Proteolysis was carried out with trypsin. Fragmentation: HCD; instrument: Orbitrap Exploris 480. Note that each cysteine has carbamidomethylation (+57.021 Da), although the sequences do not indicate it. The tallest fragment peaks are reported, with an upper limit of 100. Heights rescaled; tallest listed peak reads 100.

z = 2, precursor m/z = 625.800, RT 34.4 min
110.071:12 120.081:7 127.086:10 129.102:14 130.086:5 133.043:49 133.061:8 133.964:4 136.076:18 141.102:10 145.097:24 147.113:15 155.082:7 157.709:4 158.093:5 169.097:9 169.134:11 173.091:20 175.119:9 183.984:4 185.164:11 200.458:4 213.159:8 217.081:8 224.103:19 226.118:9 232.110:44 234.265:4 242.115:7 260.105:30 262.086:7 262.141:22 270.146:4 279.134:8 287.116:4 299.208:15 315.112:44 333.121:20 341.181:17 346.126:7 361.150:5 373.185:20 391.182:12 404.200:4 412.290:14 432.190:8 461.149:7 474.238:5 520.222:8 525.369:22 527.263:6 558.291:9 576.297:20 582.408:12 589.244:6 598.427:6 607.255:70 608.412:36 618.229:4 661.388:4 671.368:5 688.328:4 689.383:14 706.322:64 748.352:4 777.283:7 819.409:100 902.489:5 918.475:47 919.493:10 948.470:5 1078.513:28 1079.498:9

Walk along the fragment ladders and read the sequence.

Taking the precursor at m/z 625.800 with its charge of 2+, we get a neutral mass of 1249.585 Da.

Reading from the C-terminal end, the y series starts at water plus a proton (19.018):
y1 147.113: +128.095 = K
y2 262.141: +115.028 = D
y3 391.182: +129.041 = E
y4 520.222: +129.040 = E
y5 607.255: +87.033 = S
y6 706.322: +99.067 = V
y7 819.409: +113.087 = L/I
y8 918.475: +99.066 = V
y9 1078.513: +160.038 = C(+57.02)
The whole peptide (MH+) lies 172.08 above the last y ion, matching possibly A + T

b ions, from the N-terminus, starting at a proton (1.007):
b2 173.091: +172.084 = possibly A + T
b3 333.121: +160.030 = C(+57.02)
b4 432.190: +99.069 = V

The steps fix (172.084 Da)CVLVSEEDK, where a mass stands for residues that they leave open. Read L as L or I.

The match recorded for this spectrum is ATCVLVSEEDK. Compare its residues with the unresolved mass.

172.084 = AT (calculated 172.085)
Its calculated mass is 1249.586 Da, and the precursor gives 1249.585.

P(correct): 0.99
Peak identities: 819.409 [y7]; 607.255 [y5]; 706.322 [y6]; 133.043 [imm(C(cam))]; 918.475 [y8]; 232.110 [int CV-CO]; 315.112 [b3-H2O]; 260.105 [int CV]; 1078.513 [y9]; 145.097 [a2]; 262.141 [y2]; 173.091 [b2]; 333.121 [b3]; 147.113 [y1]; 129.102 [y1-H2O]; 391.182 [y3]; 185.164 [int VL-CO]; 432.190 [b4]; 213.159 [int VL]; 217.081 [int SE]; 520.222 [y4]; 155.082 [b2-H2O]; 346.126 [int SEE]; 262.086 [int TC]; 461.149 [int SEED]; 527.263 [b5-H2O]; 589.244 [y5-H2O]; 474.238 [int TCVL]; 130.086 [y1-NH3]